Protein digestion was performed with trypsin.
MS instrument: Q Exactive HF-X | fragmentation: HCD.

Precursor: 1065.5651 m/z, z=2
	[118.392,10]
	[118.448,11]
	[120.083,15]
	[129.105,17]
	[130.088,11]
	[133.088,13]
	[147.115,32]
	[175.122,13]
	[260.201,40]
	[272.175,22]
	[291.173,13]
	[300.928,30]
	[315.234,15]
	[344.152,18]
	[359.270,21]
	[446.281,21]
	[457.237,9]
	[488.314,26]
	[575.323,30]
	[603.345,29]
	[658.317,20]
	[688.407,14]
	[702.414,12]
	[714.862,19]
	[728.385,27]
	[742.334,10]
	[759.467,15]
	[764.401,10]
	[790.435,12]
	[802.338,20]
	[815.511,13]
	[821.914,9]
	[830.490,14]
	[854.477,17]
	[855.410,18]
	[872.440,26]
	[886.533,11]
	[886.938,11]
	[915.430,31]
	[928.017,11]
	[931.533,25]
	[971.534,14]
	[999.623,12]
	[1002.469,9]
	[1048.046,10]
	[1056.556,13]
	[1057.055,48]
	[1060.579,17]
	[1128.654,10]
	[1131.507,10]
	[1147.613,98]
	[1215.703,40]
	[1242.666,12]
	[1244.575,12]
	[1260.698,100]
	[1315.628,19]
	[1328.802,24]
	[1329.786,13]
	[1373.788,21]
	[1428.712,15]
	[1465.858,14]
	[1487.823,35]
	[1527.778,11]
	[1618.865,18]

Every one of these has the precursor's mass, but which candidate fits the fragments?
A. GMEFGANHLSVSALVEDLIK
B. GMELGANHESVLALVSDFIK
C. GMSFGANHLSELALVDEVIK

Option C. The b and y ions that match come to 5 for A, 3 for B and 23 for C.

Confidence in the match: 0.99
Peak assignments: imm. F = 120.083; y1-H2O = 129.105; y1-NH3 = 130.088; y1 = 147.115; y2 = 260.201; int(VDE) = 344.152; y3 = 359.270; int(LVDE) = 457.237; y4 = 488.314; y5 = 603.345; b13 2+ = 658.317; y6 = 702.414; b14 2+ = 714.862; b15 2+ = 764.401; b8 = 802.338; y7 = 815.511; b16 2+ = 821.914; y16 2+ = 854.477; y8 = 886.533; b9 = 915.430; y17 2+ = 928.017; y18 2+ = 971.534; y9 = 999.623; b10 = 1002.469; prec-H2O 2+ = 1056.556; prec-NH3 2+ = 1057.055; y10 = 1128.654; b11 = 1131.507; y11 = 1215.703; b12 = 1244.575; b13 = 1315.628; y12 = 1328.802; b14 = 1428.712; y13 = 1465.858; b15 = 1527.778